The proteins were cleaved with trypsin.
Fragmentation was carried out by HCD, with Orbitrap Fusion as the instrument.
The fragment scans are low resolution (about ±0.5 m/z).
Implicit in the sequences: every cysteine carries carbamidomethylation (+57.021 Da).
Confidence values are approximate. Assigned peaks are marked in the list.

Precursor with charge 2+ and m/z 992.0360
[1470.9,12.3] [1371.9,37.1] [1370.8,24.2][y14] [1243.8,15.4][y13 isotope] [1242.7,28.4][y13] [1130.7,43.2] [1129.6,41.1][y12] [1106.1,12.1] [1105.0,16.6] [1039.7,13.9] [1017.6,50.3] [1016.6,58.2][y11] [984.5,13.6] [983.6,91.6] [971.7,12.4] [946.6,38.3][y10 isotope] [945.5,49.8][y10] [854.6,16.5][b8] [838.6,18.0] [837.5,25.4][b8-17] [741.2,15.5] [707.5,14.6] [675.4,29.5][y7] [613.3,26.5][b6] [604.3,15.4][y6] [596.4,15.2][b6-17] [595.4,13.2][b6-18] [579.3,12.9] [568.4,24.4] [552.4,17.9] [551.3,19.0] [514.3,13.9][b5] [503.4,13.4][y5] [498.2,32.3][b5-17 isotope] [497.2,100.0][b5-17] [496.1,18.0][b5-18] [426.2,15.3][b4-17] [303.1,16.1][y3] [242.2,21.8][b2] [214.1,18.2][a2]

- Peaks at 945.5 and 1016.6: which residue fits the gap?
  Observed 71.1, residue mass 71.0, matched to alanine (A).

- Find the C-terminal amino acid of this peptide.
  Arginine [R].

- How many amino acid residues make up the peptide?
  It has 20 residues.

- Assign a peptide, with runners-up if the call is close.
  QLSNAVQIIAGNVATAEGAR
Assignment confidence: 99%

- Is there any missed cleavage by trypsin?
  No.

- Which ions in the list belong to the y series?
  y3, y5, y6, y7, y10, y11, y12, y13 and y14.